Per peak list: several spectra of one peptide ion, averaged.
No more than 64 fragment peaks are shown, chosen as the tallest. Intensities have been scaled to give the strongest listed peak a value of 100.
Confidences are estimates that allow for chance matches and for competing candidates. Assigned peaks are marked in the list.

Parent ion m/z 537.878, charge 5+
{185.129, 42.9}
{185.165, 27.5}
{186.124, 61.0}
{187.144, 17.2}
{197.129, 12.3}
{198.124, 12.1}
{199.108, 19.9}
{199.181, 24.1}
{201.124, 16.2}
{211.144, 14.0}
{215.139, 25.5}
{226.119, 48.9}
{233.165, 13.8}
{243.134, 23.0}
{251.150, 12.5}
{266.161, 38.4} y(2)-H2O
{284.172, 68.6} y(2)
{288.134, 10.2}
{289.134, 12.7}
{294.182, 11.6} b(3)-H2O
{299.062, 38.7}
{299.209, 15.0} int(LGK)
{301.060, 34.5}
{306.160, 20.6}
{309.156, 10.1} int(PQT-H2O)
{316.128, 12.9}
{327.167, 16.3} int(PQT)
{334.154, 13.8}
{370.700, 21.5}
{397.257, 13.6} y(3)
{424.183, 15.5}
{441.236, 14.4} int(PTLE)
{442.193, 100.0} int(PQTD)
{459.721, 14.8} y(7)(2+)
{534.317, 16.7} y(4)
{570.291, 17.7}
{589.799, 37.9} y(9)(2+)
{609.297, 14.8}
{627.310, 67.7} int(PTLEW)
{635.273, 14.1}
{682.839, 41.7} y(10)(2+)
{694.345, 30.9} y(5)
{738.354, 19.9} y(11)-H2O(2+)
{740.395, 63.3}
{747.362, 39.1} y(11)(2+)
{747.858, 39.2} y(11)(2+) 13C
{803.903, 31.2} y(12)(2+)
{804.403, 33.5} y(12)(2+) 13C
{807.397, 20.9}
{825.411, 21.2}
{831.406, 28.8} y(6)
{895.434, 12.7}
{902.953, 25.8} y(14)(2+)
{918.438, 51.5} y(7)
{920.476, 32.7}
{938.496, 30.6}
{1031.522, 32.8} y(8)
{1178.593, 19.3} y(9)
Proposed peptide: (+42.01)-VLGKPQTDPTLEWFLSHC(+57.02)HIHK, almost certain, 98%
Mods: acetylation on the N-terminus and carbamidomethylation on C18 | Molecular formula: C123H185N33O33S | Bond coverage: 12 of 21 | From protein: DNA-binding transcriptional dual regulator CRP (crp, P0ACJ8) | Organism: Escherichia coli | Residues the ladder does not order: V1-D8, P9-T10, H21-K22

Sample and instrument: The specimen is from Escherichia coli. Method used for fragmentation: HCD.